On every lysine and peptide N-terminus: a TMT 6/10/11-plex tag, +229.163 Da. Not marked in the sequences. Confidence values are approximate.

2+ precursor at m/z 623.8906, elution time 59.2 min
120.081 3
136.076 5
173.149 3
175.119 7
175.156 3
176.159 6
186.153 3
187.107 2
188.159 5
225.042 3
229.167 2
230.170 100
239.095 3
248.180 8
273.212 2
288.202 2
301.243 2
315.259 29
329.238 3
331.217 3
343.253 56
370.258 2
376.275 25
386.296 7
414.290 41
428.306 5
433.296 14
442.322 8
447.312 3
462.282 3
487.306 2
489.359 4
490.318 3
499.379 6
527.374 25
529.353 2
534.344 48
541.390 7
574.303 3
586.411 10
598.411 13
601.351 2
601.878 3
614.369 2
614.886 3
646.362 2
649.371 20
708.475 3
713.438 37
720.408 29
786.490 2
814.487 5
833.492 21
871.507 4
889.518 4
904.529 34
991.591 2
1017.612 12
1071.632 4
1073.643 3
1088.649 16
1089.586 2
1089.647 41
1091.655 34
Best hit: LALADTGK [confident, 99%]
Calculated mass: 1245.7698 Da
Mass error: -2.6 ppm
Share of listed intensity explained: 68%
Stretches of unproven order: none
Peak assignments:
120.081 3 ?
136.076 5 ?
173.149 3 ?
175.119 7 ?
175.156 3 ?
176.159 6 ?
186.153 3 ?
187.107 2 ?
188.159 5 ?
225.042 3 ?
229.167 2 ?
230.170 100 cleaved tag
239.095 3 ?
248.180 8 ?
273.212 2 ?
288.202 2 ?
301.243 2 ?
315.259 29 a1+
329.238 3 ?
331.217 3 ?
343.253 56 b1+
370.258 2 ?
376.275 25 y1+
386.296 7 a2+
414.290 41 b2+
428.306 5 ?
433.296 14 y2+
442.322 8 ?
447.312 3 ?
462.282 3 ?
487.306 2 ?
489.359 4 ?
490.318 3 ?
499.379 6 a3+
527.374 25 b3+
529.353 2 ?
534.344 48 y3+
541.390 7 ?
574.303 3 ?
586.411 10 ?
598.411 13 b4+
601.351 2 ?
601.878 3 ?
614.369 2 ?
614.886 3 p-H2O++
646.362 2 ?
649.371 20 y4+
708.475 3 ?
713.438 37 b5+
720.408 29 y5+
786.490 2 a6+
814.487 5 b6+
833.492 21 y6+
871.507 4 b7+
889.518 4 ?
904.529 34 y7+
991.591 2 ?
1017.612 12 ?
1071.632 4 ?
1073.643 3 ?
1088.649 16 ?
1089.586 2 ?
1089.647 41 ?
1091.655 34 ?

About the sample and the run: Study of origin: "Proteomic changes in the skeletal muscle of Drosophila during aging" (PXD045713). The sample was prepared from Drosophila melanogaster. Conditions of this sample: run type: fraction series; strain: w1118; material: thorax (skeletal muscle), male; mixed conditions: age 1 week and 8 weeks; fraction: 2. The proteins had been digested by trypsin. The fragmentation method was HCD, and the measurements were made on Orbitrap Fusion.